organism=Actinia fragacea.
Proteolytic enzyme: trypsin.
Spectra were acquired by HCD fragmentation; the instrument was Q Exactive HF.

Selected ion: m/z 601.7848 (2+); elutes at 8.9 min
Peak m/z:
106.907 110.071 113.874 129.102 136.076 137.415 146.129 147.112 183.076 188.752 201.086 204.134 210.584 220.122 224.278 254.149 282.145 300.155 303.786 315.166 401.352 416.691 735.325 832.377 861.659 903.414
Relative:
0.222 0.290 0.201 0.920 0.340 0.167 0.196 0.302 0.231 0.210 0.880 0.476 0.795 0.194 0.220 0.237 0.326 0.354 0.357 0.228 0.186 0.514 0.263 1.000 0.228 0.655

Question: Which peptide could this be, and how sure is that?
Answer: EAVAPNDSQSGK
Match confidence: 98%
Alternative assignments: none

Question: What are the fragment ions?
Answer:
* 129.102 = y_1-H2O
* 147.112 = y_1
* 183.076 = b_2-H2O
* 201.086 = b_2
* 204.134 = y_2
* 282.145 = b_3-H2O
* 300.155 = b_3
* 416.691 = y_8++
* 735.325 = y_7
* 832.377 = y_8
* 903.414 = y_9